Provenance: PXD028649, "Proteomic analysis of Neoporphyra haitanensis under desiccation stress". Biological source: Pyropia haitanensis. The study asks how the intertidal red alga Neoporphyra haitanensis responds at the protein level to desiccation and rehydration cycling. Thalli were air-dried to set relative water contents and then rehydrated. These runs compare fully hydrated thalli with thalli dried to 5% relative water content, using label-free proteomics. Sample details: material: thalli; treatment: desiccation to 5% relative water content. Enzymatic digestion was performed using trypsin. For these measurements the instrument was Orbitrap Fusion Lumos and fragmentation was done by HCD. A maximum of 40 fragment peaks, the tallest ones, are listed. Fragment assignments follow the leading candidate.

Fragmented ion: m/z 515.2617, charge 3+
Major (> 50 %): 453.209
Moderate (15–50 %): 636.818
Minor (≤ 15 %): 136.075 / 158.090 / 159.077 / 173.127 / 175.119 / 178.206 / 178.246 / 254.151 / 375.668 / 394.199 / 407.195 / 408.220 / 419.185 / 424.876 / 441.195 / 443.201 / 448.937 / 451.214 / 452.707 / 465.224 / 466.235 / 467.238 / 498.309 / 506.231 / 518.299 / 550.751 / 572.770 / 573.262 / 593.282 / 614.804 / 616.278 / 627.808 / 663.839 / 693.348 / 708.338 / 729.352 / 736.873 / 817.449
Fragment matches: 136.075 = imm. Y; 159.077 = b(2); 254.151 = b(3)-H2O; 424.876 = y(12)^3; 518.299 = y(6); 627.808 = y(12)-H2O^2; 636.818 = y(12)^2; 693.348 = y(13)^2; 736.873 = y(14)^2
Shortlist:
1. ASIPTIEYLTAAGAK and a calcium ion in place of two protons (+37.947 Da), position not fixed by the fragments	tentative